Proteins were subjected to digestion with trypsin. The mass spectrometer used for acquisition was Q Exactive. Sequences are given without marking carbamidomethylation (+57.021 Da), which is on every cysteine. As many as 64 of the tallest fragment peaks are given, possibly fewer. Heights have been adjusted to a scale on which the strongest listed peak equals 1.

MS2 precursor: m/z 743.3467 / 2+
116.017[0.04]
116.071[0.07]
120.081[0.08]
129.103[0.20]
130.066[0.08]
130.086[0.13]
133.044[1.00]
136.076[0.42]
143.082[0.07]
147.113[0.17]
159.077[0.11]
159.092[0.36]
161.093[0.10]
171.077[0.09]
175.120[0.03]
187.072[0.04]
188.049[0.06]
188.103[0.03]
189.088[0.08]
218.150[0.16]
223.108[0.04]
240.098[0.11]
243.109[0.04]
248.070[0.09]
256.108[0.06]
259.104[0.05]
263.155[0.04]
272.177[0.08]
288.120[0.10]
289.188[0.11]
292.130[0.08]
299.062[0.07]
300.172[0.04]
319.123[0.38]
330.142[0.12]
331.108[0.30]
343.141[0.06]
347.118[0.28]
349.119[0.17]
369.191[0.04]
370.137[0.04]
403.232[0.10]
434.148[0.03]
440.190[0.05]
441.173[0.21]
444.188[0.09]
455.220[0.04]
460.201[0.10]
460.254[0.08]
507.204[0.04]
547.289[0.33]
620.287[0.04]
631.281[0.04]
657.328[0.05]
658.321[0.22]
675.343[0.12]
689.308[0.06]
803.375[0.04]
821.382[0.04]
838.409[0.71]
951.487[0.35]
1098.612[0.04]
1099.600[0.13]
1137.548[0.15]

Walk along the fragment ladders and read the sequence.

Precursor neutral mass is 1484.679 Da (m/z 743.3467, charge state 2+).

y ions read from the C-terminal end; the starting point is water plus a proton (19.018):
y1 147.113: +128.095 = K
y2 218.150: +71.037 = A
y3 289.188: +71.038 = A
y4 403.232: +114.044 = N
y5 460.254: +57.022 = G
y6 547.289: +87.035 = S
y7 675.343: +128.054 = Q
y8 838.409: +163.066 = Y
y9 951.487: +113.078 = L/I
The whole peptide (MH+) lies 534.20 above the last y ion, matching a gap (residues unknown)

Reading the b ions from the N-terminus, with a proton (1.007) as the start:
b2 189.088: +188.081 = possibly G + M, or S + T
b3 349.119: +160.031 = C(+57.02)

From b 349.119, y 951.487 and the neutral mass: 186.09 = W

Together the steps give [gap 188.081]CWLYQSGNAAK, with each open stretch written as its mass. L stands for leucine or isoleucine, which have the same mass.

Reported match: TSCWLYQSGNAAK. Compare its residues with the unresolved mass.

TS accounts for the 188.081 gap (calc. 188.080).
Total: 1484.672 Da calculated, 1484.679 Da from the precursor.

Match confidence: very strong, 99%
Matched peaks:
y1-H2O: 129.103
y1-NH3: 130.086
C(cam) immonium: 133.044
Y immonium: 136.076
int AA: 143.082
y1: 147.113
W immonium: 159.092
a2: 161.093
b2-H2O: 171.077
b2: 189.088
y2: 218.150
int GNA: 243.109
int SC: 248.070
int SGN: 259.104
int WL-CO: 272.177
y3: 289.188
int YQ: 292.130
int WL: 300.172
int CW-CO: 319.123
int SGNA: 330.142
b3-H2O: 331.108
int CW: 347.118
b3: 349.119
y4: 403.232
int SCW: 434.148
int CWL: 460.201
y5: 460.254
y6: 547.289
y7-H2O: 657.328
y7-NH3: 658.321
y7: 675.343
y8-NH3: 821.382
y8: 838.409
y9: 951.487